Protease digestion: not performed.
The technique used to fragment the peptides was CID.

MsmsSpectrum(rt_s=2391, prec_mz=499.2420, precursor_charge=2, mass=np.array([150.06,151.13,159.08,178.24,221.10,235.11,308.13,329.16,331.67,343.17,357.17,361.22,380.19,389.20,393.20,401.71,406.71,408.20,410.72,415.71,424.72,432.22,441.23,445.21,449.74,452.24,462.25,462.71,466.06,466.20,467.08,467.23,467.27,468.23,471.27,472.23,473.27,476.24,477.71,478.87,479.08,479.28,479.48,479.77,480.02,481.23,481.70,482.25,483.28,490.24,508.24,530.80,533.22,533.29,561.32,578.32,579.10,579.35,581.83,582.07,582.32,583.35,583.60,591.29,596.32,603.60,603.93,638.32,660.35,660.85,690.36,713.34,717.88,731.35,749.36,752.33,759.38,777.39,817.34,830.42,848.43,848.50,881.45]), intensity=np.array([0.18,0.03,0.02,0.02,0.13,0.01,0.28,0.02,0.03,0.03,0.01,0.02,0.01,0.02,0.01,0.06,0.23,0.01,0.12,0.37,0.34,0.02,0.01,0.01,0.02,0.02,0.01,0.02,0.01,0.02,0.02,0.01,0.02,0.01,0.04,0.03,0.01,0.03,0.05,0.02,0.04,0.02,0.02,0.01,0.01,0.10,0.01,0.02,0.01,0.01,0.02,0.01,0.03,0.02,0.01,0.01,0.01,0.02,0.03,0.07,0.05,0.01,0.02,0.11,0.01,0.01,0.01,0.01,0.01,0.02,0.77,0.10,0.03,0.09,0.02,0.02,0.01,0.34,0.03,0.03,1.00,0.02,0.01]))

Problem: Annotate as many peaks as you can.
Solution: 150.06 y1 | 221.10 y2 | 308.13 y3 | 508.24 y5 | 343.17 b3 | 490.24 b4 | 591.29 b5 | 690.36 b6 | 777.39 b7 | 389.20 b7++ | 848.43 b8 | 424.72 b8++ | 752.33 y7-H2O | 472.23 b4-H2O | 759.38 b7-H2O | 380.19 b7-H2O++ | 830.42 b8-H2O | 415.71 b8-H2O++ | 462.25 a4 | 159.08 internal-SA

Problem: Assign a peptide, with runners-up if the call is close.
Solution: ARDFTVSAM (99%)

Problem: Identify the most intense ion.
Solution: m/z 848.43 is labelled b8, which refers to the first 8 residues (ARDFTVSA), charge 1+.

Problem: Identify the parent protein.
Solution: Eukaryotic initiation factor 4A-I (EIF4A1, P60842), residues 294 to 302.